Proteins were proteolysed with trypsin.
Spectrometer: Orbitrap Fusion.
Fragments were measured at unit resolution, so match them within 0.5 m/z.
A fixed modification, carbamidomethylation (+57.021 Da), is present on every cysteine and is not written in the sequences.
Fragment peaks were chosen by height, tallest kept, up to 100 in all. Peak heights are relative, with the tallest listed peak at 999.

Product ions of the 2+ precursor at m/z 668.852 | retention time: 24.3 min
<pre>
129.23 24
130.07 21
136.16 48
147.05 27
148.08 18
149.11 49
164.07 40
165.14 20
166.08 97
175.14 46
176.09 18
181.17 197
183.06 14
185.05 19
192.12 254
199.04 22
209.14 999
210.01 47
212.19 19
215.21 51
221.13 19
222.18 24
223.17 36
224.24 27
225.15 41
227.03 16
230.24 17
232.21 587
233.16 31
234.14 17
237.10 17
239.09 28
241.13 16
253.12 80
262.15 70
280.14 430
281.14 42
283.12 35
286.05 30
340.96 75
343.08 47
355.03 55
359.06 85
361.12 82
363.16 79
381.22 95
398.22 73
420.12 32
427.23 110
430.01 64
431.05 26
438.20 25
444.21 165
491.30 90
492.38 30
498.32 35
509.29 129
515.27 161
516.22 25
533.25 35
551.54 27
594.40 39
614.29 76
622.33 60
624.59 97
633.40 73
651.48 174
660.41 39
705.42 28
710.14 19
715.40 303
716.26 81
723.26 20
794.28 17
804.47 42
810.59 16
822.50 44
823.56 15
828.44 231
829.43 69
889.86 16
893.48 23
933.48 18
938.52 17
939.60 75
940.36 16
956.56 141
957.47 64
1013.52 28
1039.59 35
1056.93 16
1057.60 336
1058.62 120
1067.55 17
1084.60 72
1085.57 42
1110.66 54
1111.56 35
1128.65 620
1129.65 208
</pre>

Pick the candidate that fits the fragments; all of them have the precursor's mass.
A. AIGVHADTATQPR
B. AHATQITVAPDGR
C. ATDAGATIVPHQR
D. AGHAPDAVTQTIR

Answer B: AHATQITVAPDGR.

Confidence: very strong
Assignments: 209.14 b2 | 1128.65 y11 | 232.21 y2 | 280.14 b3 | 1057.60 y10 | 715.40 y7 | 192.12 b2-NH3 | 828.44 y8 | 1129.65 y11 iso1 | 181.17 a2 | 444.21 y4 | 515.27 y5 | 956.56 y9 | 509.29 b5 | 1058.62 y10 iso1 | 427.23 y4-NH3 | 624.59 y12-H2O^2 | 381.22 b4 | 491.30 b5-H2O | 716.26 y7 iso1 | 363.16 b4-H2O | 614.29 y6 | 939.60 y9-NH3 | 633.40 y12^2 | 262.15 b3-H2O | 829.43 y8 iso1 | 957.47 y9 iso1 | 622.33 b6 | 1110.66 y11-H2O | 215.21 y2-NH3 | 175.14 y1 | 822.50 b8 | 804.47 b8-H2O | 594.40 a6 | 1039.59 y10-H2O | 498.32 y5-NH3 | 705.42 b7-H2O | 516.22 y5 iso1 | 893.48 b9 | 823.56 b8 iso1